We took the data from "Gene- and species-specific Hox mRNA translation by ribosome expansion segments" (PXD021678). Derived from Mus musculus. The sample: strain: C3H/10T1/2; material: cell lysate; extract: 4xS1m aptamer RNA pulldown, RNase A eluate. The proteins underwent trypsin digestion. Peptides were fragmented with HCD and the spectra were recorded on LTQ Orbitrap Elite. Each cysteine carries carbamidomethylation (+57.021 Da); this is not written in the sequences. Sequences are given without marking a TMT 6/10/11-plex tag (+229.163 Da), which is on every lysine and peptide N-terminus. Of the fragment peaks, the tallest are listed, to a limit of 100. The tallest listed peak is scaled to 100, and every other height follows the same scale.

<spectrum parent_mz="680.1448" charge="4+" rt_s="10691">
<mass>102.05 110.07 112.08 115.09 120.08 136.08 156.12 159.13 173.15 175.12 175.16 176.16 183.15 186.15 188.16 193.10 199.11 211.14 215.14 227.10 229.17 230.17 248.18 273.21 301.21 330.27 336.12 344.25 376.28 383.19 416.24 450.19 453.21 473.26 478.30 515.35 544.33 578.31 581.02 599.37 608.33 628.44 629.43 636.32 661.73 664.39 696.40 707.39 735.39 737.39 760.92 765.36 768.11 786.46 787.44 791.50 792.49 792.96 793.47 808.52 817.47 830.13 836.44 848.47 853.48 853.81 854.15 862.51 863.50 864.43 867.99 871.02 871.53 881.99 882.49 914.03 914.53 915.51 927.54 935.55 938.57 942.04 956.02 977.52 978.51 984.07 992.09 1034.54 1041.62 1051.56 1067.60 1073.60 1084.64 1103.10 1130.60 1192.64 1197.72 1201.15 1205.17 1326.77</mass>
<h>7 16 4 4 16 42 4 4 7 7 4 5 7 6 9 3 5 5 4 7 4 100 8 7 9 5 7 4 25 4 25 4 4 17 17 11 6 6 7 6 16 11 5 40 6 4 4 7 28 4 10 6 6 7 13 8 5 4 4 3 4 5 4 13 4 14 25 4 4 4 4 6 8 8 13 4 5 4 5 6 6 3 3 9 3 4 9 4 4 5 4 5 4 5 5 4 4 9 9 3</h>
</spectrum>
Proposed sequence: ADGYVLEGKELEFYLRK
ID confidence: confident
Monoisotopic mass: 2716.5408 Da | Mass error: +3.4 ppm | Bonds covered: 14 of 16 | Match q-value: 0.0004 | Precursor neutral mass: 2716.550 Da | Residues the ladder does not order: Y14-R16
Fragment annotation:
102.05 → imm(E)
120.08 → imm(F)
136.08 → imm(Y)
230.17 → cleaved tag
273.21 → a1
301.21 → b1
336.12 → internal DGY
376.28 → y1
416.24 → b2
473.26 → b3
478.30 → y5(2+)
515.35 → y2-NH3
544.33 → internal EGK
581.02 → y10(3+)
599.37 → y7(2+)
608.33 → a4
628.44 → y3-NH3
636.32 → b4
661.73 → y12(3+)
696.40 → b9(2+)
707.39 → a5
735.39 → b5
760.92 → b10(2+)
768.11 → y15(3+)
791.50 → y4-NH3
808.52 → y4
817.47 → b11(2+)
848.47 → b6
862.51 → y10-NH3(2+)
871.02 → y10(2+)
881.99 → b12(2+)
882.49 → b12(2+) isotope
935.55 → y11(2+)
938.57 → y5-NH3
977.52 → b7
992.09 → y12(2+)
1034.54 → b8
1041.62 → y13(2+)
1084.64 → y6
1197.72 → y7
1326.77 → y8